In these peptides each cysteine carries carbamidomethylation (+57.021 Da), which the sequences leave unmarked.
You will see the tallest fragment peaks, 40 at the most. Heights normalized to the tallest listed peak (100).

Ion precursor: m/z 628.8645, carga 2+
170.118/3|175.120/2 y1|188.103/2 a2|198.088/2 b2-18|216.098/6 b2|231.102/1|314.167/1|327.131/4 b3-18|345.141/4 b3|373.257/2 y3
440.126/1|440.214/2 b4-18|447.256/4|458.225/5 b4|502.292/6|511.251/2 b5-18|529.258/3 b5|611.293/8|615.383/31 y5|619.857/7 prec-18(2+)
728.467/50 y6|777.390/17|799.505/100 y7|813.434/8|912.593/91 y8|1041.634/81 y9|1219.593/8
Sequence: NTELAILEVVR, confident
Modifications: none
Formula: C55H97N15O18
Calculated mass: 1255.7136 Da
Mass error: +0.7 ppm
Share of listed intensity explained: 87%
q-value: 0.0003
Protein: Inositol-1-monophosphatase (LOC112273961, A0A2K1ISF9)
Residues: 127-137
Protein's organism: Physcomitrium patens
Precursor neutral mass: 1255.714 Da
Order not shown by the fragments: N1-T2, L7-E8

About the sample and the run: Material from Physcomitrium patens was analysed. The digest was prepared with trypsin. The instrument in this experiment was LTQ Orbitrap Velos.